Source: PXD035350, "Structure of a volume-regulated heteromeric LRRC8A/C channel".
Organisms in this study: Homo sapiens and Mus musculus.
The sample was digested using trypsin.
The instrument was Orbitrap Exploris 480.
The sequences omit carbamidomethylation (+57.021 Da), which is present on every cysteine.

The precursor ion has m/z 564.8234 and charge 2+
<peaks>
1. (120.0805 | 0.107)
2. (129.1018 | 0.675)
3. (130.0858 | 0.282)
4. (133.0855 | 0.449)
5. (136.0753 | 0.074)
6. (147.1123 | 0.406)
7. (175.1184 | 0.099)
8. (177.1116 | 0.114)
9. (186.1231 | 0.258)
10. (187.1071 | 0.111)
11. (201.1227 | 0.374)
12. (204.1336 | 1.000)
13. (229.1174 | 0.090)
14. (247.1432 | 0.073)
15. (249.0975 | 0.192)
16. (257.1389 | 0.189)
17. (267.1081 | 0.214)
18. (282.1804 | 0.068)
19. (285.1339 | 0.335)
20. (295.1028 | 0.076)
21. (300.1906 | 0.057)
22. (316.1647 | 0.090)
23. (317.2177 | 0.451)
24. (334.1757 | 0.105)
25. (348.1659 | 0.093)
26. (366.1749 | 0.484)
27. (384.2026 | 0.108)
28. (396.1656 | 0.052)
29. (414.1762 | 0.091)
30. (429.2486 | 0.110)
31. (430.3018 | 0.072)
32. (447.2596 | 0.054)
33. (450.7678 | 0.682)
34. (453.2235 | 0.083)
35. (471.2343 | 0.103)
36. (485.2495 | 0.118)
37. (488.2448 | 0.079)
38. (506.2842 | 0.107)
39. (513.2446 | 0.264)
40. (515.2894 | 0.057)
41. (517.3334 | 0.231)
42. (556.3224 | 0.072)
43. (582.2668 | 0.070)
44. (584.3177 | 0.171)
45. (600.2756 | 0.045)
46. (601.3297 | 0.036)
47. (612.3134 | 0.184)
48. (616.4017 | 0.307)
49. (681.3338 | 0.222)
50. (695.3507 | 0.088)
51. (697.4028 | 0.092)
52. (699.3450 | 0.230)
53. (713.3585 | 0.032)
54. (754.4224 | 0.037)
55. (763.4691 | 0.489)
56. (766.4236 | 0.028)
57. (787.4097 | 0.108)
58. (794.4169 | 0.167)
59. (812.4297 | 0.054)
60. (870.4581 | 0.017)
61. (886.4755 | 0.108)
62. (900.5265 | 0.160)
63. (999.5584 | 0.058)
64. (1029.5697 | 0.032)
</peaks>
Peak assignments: 120.08 = immonium F | 129.10 = y1-H2O | 130.09 = y1-NH3 | 147.11 = y1 | 186.12 = y2-H2O | 187.11 = y2-NH3 | 201.12 = a2 | 204.13 = y2 | 229.12 = b2 | 247.14 = int(FV) | 249.10 = int(EH-H2O) | 257.14 = int(HF-CO) | 267.11 = int(EH) | 285.13 = int(HF) | 300.19 = y3-NH3 | 316.16 = int(FVS-H2O) | 317.22 = y3 | 334.18 = int(FVS) | 348.17 = b3-H2O | 366.17 = b3 | 384.20 = int(HFV) | 396.17 = int(EHF-H2O) | 414.18 = int(EHF) | 430.30 = y4 | 447.26 = int(FVSI) | 450.77 = y8^2 | 471.23 = int(HFVS) | 485.25 = a4 | 506.28 = y9-H2O^2 | 513.24 = b4 | 515.29 = y9^2 | 517.33 = y5 | 584.32 = a5 | 612.31 = b5 | 616.40 = y6 | 681.33 = b6-H2O | 699.35 = b6 | 763.47 = y7 | 794.42 = b7-H2O | 812.43 = b7 | 900.53 = y8 | 1029.57 = y9
Call: VEHFVSILGK (high)
PTMs: none; Elemental formula: C53H85N13O14; Error: -1.5 ppm; Matched intensity: 83%; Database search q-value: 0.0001; Residues the ladder does not order: none